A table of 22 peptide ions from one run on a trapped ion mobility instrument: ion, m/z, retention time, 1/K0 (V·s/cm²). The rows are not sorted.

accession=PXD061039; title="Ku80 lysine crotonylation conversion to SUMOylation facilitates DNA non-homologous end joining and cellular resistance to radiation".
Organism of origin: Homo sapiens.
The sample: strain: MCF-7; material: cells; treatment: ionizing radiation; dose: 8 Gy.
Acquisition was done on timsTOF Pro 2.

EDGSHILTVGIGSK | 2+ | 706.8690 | 26.4 min | 0.999
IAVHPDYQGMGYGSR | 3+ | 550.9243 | 21.0 min | 0.792
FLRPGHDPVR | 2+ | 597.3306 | 6.6 min | 0.936
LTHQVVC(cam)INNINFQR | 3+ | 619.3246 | 33.8 min | 0.849
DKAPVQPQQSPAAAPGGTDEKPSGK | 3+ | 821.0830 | 7.4 min | 0.926
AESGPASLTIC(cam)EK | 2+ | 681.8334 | 20.6 min | 0.973
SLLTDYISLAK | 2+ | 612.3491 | 65.6 min | 0.951
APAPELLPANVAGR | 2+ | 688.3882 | 37.5 min | 0.987
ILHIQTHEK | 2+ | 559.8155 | 2.9 min | 0.892
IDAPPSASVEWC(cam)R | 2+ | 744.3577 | 32.4 min | 0.999
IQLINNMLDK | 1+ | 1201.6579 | 44.0 min | 0.784
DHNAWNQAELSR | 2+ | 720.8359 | 14.1 min | 0.987
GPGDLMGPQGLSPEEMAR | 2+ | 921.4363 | 47.6 min | 1.131
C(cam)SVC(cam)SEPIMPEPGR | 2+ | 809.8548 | 27.0 min | 1.005
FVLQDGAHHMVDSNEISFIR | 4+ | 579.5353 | 49.4 min | 0.920
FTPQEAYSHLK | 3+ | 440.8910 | 21.4 min | 0.774
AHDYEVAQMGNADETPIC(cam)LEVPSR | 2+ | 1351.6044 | 49.6 min | 1.328
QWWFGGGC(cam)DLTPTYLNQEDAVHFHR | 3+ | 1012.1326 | 64.9 min | 1.047
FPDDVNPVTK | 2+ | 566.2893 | 23.1 min | 0.868
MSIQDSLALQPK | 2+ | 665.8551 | 40.3 min | 0.982
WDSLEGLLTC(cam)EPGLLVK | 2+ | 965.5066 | 80.4 min | 1.171
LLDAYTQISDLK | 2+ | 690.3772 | 49.5 min | 1.010